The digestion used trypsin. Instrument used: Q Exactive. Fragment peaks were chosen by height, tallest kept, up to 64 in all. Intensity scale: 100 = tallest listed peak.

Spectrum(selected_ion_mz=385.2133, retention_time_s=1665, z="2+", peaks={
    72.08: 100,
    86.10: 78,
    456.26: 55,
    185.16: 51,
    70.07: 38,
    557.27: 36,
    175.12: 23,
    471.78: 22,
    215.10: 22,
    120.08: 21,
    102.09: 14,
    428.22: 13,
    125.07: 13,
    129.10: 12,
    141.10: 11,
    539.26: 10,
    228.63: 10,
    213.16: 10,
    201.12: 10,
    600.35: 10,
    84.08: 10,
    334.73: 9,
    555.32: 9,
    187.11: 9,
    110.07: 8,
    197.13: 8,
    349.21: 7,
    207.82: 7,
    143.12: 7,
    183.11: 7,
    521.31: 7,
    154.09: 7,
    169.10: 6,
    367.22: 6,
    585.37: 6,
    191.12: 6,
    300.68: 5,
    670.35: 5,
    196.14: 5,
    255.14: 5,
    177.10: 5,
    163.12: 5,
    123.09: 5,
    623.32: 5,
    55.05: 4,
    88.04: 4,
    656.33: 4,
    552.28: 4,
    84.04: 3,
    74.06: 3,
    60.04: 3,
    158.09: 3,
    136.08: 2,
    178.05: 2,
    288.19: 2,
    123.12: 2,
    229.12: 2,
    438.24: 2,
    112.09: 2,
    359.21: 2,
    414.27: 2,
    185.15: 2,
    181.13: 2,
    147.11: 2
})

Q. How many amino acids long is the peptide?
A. Number of residues: 7.

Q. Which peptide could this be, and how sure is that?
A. VDVPSPR, probability 0.99

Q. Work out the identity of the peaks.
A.
S immonium 60.04
P immonium 70.07
V immonium 72.08
D immonium 88.04
R-NH3 immonium 112.09
y1-NH3 158.09
y1 175.12
a2 187.11
b2 215.10
y4++ 228.63
y2-NH3 255.14
y3 359.21
y4-H2O 438.24
y4 456.26
y5 555.32
y6 670.35

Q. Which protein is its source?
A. Glycoside hydrolase (RAM_08370, A0A9R0U6Z8), residues 249 to 255.

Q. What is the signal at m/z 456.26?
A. At m/z 456.26 the ion is y4, which denotes the last 4 residues (PSPR), charge 1+.